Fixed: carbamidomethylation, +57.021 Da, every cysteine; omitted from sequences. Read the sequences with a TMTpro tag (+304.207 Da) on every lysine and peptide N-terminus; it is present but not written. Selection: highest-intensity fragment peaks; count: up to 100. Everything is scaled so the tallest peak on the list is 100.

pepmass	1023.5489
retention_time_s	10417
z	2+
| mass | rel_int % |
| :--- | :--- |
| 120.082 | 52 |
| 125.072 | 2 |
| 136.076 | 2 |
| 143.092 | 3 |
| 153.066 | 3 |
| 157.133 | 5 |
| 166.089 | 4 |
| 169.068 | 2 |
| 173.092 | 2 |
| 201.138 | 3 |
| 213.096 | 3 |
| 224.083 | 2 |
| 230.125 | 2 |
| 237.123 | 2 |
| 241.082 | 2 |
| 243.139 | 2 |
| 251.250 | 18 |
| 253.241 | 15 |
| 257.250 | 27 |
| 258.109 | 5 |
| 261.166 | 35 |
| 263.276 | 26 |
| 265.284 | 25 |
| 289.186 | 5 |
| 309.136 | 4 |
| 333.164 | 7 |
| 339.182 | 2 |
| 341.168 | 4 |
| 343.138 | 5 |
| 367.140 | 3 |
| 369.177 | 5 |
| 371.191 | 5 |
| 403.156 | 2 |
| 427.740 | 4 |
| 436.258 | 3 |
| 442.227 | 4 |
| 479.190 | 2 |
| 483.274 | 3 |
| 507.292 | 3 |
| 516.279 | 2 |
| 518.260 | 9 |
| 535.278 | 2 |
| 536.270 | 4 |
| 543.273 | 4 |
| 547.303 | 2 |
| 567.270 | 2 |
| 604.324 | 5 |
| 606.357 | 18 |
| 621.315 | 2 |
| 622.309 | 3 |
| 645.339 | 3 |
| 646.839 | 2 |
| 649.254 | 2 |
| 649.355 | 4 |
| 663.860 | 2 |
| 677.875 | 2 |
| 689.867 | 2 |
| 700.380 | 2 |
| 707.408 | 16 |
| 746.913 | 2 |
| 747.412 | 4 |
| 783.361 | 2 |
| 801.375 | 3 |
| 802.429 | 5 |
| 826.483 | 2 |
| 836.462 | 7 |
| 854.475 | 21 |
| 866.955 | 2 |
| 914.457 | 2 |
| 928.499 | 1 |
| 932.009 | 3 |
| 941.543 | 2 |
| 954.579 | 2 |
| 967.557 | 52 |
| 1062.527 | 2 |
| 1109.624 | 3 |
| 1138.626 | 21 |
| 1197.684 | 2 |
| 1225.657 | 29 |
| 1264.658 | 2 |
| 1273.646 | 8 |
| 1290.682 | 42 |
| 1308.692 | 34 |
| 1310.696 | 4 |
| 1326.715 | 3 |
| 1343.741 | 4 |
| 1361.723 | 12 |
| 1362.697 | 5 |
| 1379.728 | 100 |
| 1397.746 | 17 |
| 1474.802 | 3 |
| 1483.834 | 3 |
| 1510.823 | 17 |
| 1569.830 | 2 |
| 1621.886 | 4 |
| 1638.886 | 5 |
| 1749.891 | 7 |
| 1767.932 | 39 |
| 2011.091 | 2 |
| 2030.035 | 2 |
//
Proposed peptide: MAVTFIGNSTAIQELF
Confidence in the match: 99%
Share of listed intensity explained: 56% | Bonds covered: 14 of 15 | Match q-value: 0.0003 | Neutral mass: 2045.083 Da | Cleavage: one end was not made by the enzyme | Stretches of unproven order: G7-N8
Fragment ions: 166.089 -> y1; 536.270 -> y4; 649.355 -> y5; 436.258 -> b1; 507.292 -> b2; 606.357 -> b3; 707.408 -> b4; 854.475 -> b5; 967.557 -> b6; 1138.626 -> b8; 1225.657 -> b9; 1326.715 -> b10; 1397.746 -> b11; 1510.823 -> b12; 1638.886 -> b13; 1767.932 -> b14; 518.260 -> y4-H2O; 836.462 -> b5-H2O; 1308.692 -> b10-H2O; 1379.728 -> b11-H2O; 1749.891 -> b14-H2O; 826.483 -> a5; 173.092 -> int(TA); 258.109 -> int(QE); 371.191 -> int(IQE); 442.227 -> int(AIQE); 120.082 -> imm. F

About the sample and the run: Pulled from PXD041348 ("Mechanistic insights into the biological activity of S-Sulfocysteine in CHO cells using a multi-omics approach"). The sample material stems from Cricetulus griseus. Experimental condition: run type: fraction series; strain: CHO-K1 GS; material: cells; extract: tryptic peptides, high pH reversed-phase fraction; fraction: fraction 1. Cleaved with trypsin. Instrument = timsTOF Pro.